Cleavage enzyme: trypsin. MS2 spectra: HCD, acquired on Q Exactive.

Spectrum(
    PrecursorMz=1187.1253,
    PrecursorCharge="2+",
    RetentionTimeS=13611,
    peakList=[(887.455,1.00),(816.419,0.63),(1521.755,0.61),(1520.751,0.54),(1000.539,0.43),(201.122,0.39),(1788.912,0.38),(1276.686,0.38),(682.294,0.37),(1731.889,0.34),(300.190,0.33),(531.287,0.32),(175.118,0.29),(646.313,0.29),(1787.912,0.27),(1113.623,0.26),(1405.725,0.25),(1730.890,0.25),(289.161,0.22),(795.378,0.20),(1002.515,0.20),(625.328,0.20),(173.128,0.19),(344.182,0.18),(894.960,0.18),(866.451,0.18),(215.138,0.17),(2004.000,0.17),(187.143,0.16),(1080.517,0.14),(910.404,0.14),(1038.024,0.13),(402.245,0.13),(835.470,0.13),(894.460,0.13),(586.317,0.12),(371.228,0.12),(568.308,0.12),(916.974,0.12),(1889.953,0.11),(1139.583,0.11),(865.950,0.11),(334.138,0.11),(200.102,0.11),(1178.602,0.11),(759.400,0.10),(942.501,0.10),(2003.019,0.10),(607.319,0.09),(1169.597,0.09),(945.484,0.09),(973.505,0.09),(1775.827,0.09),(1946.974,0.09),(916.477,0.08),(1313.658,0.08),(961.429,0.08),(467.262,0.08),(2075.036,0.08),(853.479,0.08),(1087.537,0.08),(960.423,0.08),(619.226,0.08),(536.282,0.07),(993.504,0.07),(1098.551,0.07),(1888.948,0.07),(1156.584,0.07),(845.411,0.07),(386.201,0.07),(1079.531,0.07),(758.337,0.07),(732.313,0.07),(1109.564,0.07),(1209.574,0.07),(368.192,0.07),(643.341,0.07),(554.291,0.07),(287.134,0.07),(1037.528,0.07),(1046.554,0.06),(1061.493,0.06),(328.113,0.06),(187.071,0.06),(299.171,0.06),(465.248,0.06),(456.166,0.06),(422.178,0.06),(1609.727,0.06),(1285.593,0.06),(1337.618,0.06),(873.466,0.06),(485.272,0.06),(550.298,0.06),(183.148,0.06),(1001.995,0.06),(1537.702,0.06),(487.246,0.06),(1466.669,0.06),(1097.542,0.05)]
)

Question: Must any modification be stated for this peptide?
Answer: No.

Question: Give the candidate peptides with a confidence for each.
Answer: SLVAGGTGPLDEYLIAGLDEINR, probability 90%

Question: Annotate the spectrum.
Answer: 173.128 [a2+]; 175.118 [y1+]; 201.122 [b2+]; 287.134 [internal AGGT]; 289.161 [y2+]; 300.190 [b3+]; 371.228 [b4+]; 402.245 [y3+]; 467.262 [b6-H2O+]; 485.272 [b6+]; 531.287 [y4+]; 568.308 [b7-H2O+]; 586.317 [b7+]; 625.328 [b8-H2O+]; 643.341 [b8+]; 646.313 [y5+]; 759.400 [y6+]; 816.419 [y7+]; 835.470 [b10-H2O+]; 853.479 [b10+]; 865.950 [y15++]; 866.451 [y15++ iso1]; 887.455 [y8+]; 894.460 [y16++]; 894.960 [y16++ iso1]; 1000.539 [y9+]; 1001.995 [y19++]; 1037.528 [y20++]; 1038.024 [y20++ iso1]; 1079.531 [b12-H2O+]; 1097.542 [b12+]; 1098.551 [b12+ iso1]; 1113.623 [y10+]; 1178.602 [precursor-NH3++]; 1276.686 [y11+]; 1405.725 [y12+]; 1520.751 [y13+]; 1521.755 [y13+ iso1]; 1730.890 [y15+]; 1731.889 [y15+ iso1]; 1787.912 [y16+]; 1788.912 [y16+ iso1]; 1888.948 [y17+]; 1889.953 [y17+ iso1]; 2003.019 [y19+]

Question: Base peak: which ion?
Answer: m/z 887.455 corresponds to y8+, i.e. the last 8 residues (AGLDEINR), charge 1+.

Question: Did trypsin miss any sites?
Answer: Missed cleavages: none.